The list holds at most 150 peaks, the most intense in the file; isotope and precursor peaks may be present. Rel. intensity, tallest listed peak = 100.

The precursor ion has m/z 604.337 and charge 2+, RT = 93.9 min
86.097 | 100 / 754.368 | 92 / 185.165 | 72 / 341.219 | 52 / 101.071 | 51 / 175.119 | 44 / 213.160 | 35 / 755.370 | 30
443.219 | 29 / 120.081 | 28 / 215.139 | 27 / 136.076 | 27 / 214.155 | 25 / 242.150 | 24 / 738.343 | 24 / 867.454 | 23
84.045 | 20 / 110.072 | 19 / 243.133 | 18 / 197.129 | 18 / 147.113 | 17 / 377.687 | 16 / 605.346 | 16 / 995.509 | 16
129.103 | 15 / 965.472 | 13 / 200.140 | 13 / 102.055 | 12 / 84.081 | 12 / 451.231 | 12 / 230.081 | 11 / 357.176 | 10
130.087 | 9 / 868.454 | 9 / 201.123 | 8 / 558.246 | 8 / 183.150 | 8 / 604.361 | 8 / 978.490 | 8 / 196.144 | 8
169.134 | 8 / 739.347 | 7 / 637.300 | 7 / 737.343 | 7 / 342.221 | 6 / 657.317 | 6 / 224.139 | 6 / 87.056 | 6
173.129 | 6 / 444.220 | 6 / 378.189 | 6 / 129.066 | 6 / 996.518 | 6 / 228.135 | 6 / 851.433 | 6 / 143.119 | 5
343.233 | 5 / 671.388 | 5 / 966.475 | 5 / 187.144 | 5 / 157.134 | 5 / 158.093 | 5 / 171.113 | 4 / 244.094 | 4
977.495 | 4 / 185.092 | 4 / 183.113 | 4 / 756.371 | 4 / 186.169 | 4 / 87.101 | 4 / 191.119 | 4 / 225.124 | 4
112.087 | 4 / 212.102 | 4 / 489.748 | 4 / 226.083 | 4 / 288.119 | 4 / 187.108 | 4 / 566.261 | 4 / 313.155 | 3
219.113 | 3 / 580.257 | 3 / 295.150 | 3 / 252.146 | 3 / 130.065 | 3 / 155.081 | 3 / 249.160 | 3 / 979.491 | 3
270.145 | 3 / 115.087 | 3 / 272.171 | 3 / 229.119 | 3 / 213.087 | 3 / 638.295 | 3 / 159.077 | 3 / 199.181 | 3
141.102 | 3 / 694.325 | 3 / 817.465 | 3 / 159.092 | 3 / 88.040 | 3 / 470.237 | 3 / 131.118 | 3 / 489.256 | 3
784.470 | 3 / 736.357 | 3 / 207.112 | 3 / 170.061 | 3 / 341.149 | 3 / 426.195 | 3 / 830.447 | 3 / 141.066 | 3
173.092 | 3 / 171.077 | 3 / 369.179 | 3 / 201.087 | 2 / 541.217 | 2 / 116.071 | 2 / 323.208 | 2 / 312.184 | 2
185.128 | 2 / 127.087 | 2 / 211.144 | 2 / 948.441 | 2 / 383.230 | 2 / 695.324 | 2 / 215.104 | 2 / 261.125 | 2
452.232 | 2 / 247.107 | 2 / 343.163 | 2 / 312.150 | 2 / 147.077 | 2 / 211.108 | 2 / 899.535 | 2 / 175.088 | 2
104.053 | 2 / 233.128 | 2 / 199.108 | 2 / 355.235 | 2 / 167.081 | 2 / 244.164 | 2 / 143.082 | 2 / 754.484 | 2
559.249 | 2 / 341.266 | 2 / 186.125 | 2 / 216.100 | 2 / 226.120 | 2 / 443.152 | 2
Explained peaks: 86.097 = Imm-L/I, 754.368 = y6, 185.165 = a2, 341.219 = b3, 101.071 = Imm-Q, 175.119 = y1, 213.160 = b2, 755.370 = y6+i, 443.219 = y3, 214.155 = internal IQ-28, 242.150 = internal IQ, 867.454 = y7, 84.045 = Imm-Q-17, 110.072 = Imm-H, 197.129 = internal PV, 377.687 = y6^2, 995.509 = y8, 868.454 = y7+i, 558.246 = y4, 183.150 = internal LP-28, 978.490 = y8-17, 169.134 = internal PV-28, 737.343 = y6-17, 342.221 = b3+i, 657.317 = y5, 444.220 = y3+i, 378.189 = y6^2+i, 996.518 = y8+i, 158.093 = y1-17, 977.495 = y8-18, 756.371 = y6+2i, 186.169 = a2+i, 87.101 = Imm-L/I+i, 112.087 = Imm-R-17, 489.748 = y8-17^2, 187.108 = internal VD-28, 580.257 = internal PVDMH, 295.150 = y2-17, 979.491 = y8-17+i, 88.040 = Imm-D, 489.256 = y8-18^2, 736.357 = y6-18, 426.195 = y3-17, 541.217 = y4-17, 323.208 = b3-18, 211.144 = internal LP, 215.104 = internal VD, 104.053 = Imm-M, 355.235 = internal IQL, 559.249 = y4+i
Sequence: VIQLPVDMHR (99%)
Modified residues: none
Formula: C53H90N16O14S
Theoretical neutral mass: 1206.6543 Da
Share of listed intensity explained: 59%
Bonds covered: 7 of 9
Measured neutral mass: 1206.659 Da

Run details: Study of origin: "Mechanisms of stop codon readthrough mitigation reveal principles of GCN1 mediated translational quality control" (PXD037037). Species in the dataset: Caenorhabditis elegans and Homo sapiens. The peptides come from proteins digested with trypsin. MS2 spectra: HCD, acquired on Q Exactive HF.